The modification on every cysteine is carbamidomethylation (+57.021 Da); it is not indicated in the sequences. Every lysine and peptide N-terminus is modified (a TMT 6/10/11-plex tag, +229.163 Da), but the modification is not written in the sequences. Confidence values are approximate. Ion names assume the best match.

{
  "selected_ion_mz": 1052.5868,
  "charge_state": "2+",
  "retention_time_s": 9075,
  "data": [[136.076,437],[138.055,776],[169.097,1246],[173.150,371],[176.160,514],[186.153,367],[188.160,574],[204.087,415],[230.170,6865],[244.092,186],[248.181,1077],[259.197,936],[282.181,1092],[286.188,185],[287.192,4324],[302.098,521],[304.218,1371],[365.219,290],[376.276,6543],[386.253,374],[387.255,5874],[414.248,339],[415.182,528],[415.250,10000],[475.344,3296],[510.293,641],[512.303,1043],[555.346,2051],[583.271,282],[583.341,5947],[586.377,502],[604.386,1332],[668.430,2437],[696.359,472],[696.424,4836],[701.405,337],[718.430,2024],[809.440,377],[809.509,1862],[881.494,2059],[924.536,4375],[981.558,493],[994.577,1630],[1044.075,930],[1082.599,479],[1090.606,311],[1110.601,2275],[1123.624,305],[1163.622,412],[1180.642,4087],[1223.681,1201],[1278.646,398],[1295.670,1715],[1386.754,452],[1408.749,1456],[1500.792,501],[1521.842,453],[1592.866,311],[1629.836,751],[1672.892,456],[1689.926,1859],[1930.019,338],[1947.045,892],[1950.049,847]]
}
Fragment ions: 415.250 = b2, 230.170 = intact tag, 376.276 = y1, 583.341 = b4, 387.255 = a2, 696.424 = b5, 924.536 = b7, 287.192 = b1, 1180.642 = y8, 475.344 = y2, 668.430 = a5, 1110.601 = b9, 881.494 = y5, 555.346 = a4, 718.430 = y4, 809.509 = b6, 1689.926 = y13, 1295.670 = y9, 994.577 = y6, 1408.749 = y10, 604.386 = y3, 169.097 = internal PA, 1223.681 = b10, 282.181 = internal PAI, 512.303 = b3, 259.197 = a1, 1044.075 = parent-NH3²⁺, 1629.836 = b13, 510.293 = internal PAIID, 415.182 = internal IDGE, 302.098 = internal DGE, 586.377 = y3-H2O, 1500.792 = b12, 981.558 = b8, 1082.599 = a9, 1672.892 = y13-NH3, 1521.842 = y11, 1386.754 = b11, 136.076 = Y immonium, 1163.622 = y8-NH3, 1278.646 = y9-NH3, 701.405 = y4-NH3, 1592.866 = y12, 1123.624 = y7, 244.092 = internal NE
Peptide call: GQPAIIDGELYNEVK
Confidence: near certain
Formula: C89[13C]8H156N20[15N]2O29 | Precursor mass error: -1.3 ppm | Bonds covered: 14 of 14 | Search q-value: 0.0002 | Taxon: Homo sapiens | Residues whose order the peaks leave open: none

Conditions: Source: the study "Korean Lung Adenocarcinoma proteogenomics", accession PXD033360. Sample: Homo sapiens. Recorded for this sample: material: lung tissue; clinical group: never-smoker lung adenocarcinoma without EGFR or ALK alteration; extract: tryptic peptides, high-pH reversed-phase fraction, global proteome; fraction: 4. Proteins were digested with trypsin. Mass spectrometer Q Exactive, fragmentation HCD.